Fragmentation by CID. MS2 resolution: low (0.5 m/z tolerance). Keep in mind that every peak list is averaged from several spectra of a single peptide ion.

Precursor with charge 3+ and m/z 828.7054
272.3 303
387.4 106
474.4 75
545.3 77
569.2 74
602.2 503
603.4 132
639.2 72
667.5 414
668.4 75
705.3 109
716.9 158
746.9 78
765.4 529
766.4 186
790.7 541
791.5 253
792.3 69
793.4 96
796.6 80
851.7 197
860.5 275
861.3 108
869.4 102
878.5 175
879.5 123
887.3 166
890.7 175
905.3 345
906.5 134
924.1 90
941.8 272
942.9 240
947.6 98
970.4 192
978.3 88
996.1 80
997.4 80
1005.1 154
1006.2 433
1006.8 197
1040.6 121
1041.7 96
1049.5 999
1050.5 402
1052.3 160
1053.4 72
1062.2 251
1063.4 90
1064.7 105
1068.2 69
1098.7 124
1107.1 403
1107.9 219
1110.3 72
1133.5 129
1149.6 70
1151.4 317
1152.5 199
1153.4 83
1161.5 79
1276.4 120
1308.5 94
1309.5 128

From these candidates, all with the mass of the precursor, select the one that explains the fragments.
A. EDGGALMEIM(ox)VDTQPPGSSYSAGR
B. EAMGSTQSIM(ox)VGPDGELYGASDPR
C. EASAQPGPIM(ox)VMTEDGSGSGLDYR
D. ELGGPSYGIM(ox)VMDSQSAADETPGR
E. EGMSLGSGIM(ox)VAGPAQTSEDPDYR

EAMGSTQSIM(ox)VGPDGELYGASDPR (B). For the b and y ions, the match counts are 2 for A, 20 for B, 3 for C, 2 for D and 4 for E.

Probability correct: 0.98
Peak assignments:
y2 272.3
y3 387.4
y4 474.4
y5 545.3
y6 602.2
y12^2 639.2
y13^2 667.5
b7 705.3
y14^2 716.9
y7 765.4
y7 13C 766.4
y15^2 790.7
b17^2 or y8-18 860.5
y8 878.5
y8 13C 879.5
b9-18 887.3
y17^2 890.7
b9 905.3
b18^2 941.8
b19^2 970.4
y19-18^2 996.1
y19^2 1005.1
b20^2 1006.2
b21-18^2 1040.6
b21^2 1049.5
b10 1052.3
b10 13C 1053.4
y10 1064.7
y21-18^2 1068.2
b22^2 1107.1
b11-18 or y22-18^2 1133.5
b11 1151.4
b11 13C 1152.5
y11-18 1161.5
y12 1276.4